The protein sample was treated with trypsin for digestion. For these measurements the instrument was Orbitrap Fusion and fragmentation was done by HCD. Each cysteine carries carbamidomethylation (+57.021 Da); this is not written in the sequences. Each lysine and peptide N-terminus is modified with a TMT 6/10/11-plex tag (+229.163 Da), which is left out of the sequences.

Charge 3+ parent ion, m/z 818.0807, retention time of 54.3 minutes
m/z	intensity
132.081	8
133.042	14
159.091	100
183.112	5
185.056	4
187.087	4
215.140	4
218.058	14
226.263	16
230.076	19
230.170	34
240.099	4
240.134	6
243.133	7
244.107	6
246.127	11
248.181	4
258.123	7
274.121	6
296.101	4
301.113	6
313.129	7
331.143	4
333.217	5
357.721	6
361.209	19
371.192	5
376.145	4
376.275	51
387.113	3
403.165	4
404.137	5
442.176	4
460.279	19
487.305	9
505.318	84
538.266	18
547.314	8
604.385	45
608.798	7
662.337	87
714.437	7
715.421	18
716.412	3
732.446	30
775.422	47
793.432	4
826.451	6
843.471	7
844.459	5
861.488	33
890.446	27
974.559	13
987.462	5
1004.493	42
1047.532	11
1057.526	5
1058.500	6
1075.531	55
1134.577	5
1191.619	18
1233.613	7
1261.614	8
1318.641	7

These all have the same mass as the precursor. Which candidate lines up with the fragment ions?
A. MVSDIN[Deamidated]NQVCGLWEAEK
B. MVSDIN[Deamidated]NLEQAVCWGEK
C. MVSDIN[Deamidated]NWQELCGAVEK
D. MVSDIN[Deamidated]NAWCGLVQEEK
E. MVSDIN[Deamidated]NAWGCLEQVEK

E, i.e. MVSDIN[Deamidated]NAWGCLEQVEK. Ion types: b and y; matched: 9 for A, 9 for B, 12 for C, 14 for D and 17 for E.

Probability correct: 0.98
Fragment matches: 376.275 -> y_1+, 505.318 -> y_2+, 604.385 -> y_3+, 732.446 -> y_4+, 861.488 -> y_5+, 974.559 -> y_6+, 1191.619 -> y_8+, 361.209 -> b_1+, 460.279 -> b_2+, 547.314 -> b_3+, 662.337 -> b_4+, 775.422 -> b_5+, 890.446 -> b_6+, 1004.493 -> b_7+, 1075.531 -> b_8+, 1261.614 -> b_9+, 1318.641 -> b_10+, 487.305 -> y_2-H2O+, 714.437 -> y_4-H2O+, 715.421 -> y_4-NH3+, 357.721 -> y_4-H2O++, 843.471 -> y_5-H2O+, 844.459 -> y_5-NH3+, 987.462 -> b_7-NH3+, 1057.526 -> b_8-H2O+, 1058.500 -> b_8-NH3+, 333.217 -> a_1+, 1047.532 -> a_8+, 1233.613 -> a_9+, 215.140 -> int LE-CO, 218.058 -> int GC, 230.076 -> int N[Deamidated]N, 243.133 -> int LE, 244.107 -> int WG, 246.127 -> int CL-CO, 258.123 -> int AW, 274.121 -> int CL, 301.113 -> int N[Deamidated]NA, 331.143 -> int GCL, 371.192 -> int LEQ, 403.165 -> int CLE, 404.137 -> int WGC, 133.042 -> imm. C(cam), 159.091 -> imm. W, 230.170 -> cleaved tag